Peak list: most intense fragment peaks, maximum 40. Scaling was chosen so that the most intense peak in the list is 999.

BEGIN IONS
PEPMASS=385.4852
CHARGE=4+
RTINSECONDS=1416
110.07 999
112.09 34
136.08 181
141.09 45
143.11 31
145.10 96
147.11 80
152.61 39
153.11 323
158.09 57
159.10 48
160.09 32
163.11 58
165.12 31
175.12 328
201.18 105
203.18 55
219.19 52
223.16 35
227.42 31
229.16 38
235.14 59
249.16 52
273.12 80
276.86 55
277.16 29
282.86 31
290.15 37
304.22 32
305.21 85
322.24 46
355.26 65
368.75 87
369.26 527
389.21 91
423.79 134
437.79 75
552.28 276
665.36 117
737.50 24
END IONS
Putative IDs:
  (itraq8)-K(itraq8)HLYVDR [99%]
PTMs: an iTRAQ 8-plex tag on the N-terminus and an iTRAQ 8-plex tag on K1
Formula: C56[13C]14H115N19[15N]2O17
Calculated monoisotopic mass: 1537.9190 Da
Bond coverage: 6 of 6
Protein match: Succinate--CoA ligase [ADP/GDP-forming] subunit alpha, mitochondrial (SUCLG1, A0A452FEZ4)
Protein positions: 97-103
Organism: Capra hircus
Order taken from the database: none
Assigned peaks:
110.07 → imm(H)
112.09 → imm(R-17)
136.08 → imm(Y)
158.09 → y1-17
175.12 → y1
249.16 → int. LY-28
273.12 → y2-17
277.16 → int. LY
290.15 → y2
305.21 → whole tag
369.26 → b1(2+)
389.21 → y3
437.79 → b2(2+)
552.28 → y4
665.36 → y5
737.50 → b1

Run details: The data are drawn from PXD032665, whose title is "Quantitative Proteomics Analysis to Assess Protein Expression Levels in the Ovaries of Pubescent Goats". This one is from Capra hircus. Recorded for this sample: strain: Anhui white goat; material: ovary; itraq mix: prepubertal and pubertal ovaries. The proteins were cleaved with trypsin. Run on Q Exactive HF.